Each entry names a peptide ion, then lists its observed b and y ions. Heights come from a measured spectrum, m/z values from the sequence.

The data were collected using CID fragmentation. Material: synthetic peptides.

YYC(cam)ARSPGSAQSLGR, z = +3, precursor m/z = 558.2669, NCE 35
{1113.478, 1} [b10]
{1042.441, 1} [b9]
{872.458, 2} [y9]
{801.335, 4} [b6]
{775.406, 2} [y8]
{755.365, 10} [y14 2+]
{721.330, 2} [b13 2+]
{718.384, 6} [y7]
{714.303, 3} [b5]
{673.833, 100} [y13 2+]
{664.788, 11} [b12 2+]
{631.352, 4} [y6]
{621.272, 6} [b11 2+]
{593.818, 24} [y12 2+]
{521.724, 4} [b9 2+]
{487.165, 10} [b3]
{480.249, 3} [y10 2+]
{478.208, 3} [b8 2+]
{449.697, 5} [b7 2+]
{436.733, 7} [y9 2+]
{432.257, 14} [y4]
{401.171, 1} [b6 2+]
{345.224, 3} [y3]
{327.134, 14} [b2]
{280.661, 1} [y5 2+]
{232.140, 2} [y2]

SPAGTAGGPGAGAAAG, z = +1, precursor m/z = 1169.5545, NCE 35
{1094.522, 100} [b15]
{1082.522, 12} [y15]
{1023.485, 84} [b14]
{985.470, 19} [y14]
{952.448, 39} [b13]
{914.433, 29} [y13]
{881.411, 11} [b12]
{857.411, 5} [y12]
{824.390, 45} [b11]
{756.363, 24} [y11]
{753.353, 5} [b10]
{685.326, 34} [y10]
{628.305, 35} [y9]
{571.283, 59} [y8]
{542.257, 4} [b7]
{414.198, 1} [b5]

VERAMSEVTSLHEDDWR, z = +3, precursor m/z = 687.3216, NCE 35
{1203.604, 7} [b11]
{1090.520, 2} [b10]
{1057.470, 2} [y8]
{1003.488, 2} [b9]
{970.438, 1} [y7]
{943.423, 1} [b16 2+]
{902.440, 4} [b8]
{857.354, 9} [y6]
{850.383, 100} [b15 2+]
{803.372, 5} [b7]
{792.870, 6} [b14 2+]
{735.356, 6} [b13 2+]
{720.295, 6} [y5]
{670.835, 5} [b12 2+]
{629.297, 1} [y10 2+]
{591.252, 2} [y4]
{587.297, 1} [b5]
{579.762, 1} [y9 2+]
{529.239, 2} [y8 2+]
{476.225, 2} [y3]
{429.180, 4} [y6 2+]
{361.198, 47} [y2]

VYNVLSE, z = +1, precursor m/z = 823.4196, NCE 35
{724.351, 1} [y6]
{676.366, 34} [b6]
{589.334, 100} [b5]
{561.288, 22} [y5]
{476.250, 36} [b4]
{447.245, 4} [y4]
{377.182, 25} [b3]
{348.177, 1} [y3]
{235.092, 1} [y2]